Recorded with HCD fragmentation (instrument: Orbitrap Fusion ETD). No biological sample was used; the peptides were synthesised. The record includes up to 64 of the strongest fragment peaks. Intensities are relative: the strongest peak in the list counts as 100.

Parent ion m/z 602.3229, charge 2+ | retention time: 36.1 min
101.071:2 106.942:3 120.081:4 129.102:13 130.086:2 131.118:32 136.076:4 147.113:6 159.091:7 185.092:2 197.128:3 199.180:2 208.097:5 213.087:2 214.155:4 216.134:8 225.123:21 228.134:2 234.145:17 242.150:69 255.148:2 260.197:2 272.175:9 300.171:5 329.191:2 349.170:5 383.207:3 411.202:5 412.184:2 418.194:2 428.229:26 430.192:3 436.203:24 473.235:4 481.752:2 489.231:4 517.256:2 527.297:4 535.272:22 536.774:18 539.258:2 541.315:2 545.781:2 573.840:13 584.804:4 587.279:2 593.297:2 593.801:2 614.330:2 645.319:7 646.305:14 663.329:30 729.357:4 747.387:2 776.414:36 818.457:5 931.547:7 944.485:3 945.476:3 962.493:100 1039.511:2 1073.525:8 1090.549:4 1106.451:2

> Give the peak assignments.
y8	962.493
b2	242.150
y7	776.414
y6	663.329
b3	428.229
y4	436.203
y5	535.272
b2-NH3	225.123
y9-H2O 2+	536.774
y2	234.145
y6-NH3	646.305
y1-H2O	129.102
internal WI-CO	272.175
y2-H2O	216.134
y9-NH3	1073.525
imm W	159.091
y6-H2O	645.319
y1	147.113
y3	349.170
b3-NH3	411.202
internal WI	300.171
a2	214.155
internal WIQV	527.297
y9	1090.549
y8-NH3 2+	473.235
y8-NH3	945.476
y8-H2O	944.485
internal QVSD	430.192
b4	541.315
internal QV	228.134
y1-NH3	130.086
y9 2+	545.781
y8 2+	481.752
y5-H2O	517.256
imm Q	101.071
b9-H2O	1039.511
y4-H2O	418.194

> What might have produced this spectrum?
LQWIQVSDSK
Confidence: 99%

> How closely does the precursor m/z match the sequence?
Error +1.4 ppm vs. calculated m/z 602.3220.

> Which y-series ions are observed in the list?
y1, y2, y3, y4, y5, y6, y7, y8 and y9.

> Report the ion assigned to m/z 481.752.
The peak at m/z 481.752 is the ion y8 2+, which here means the last 8 residues (WIQVSDSK), charge 2+.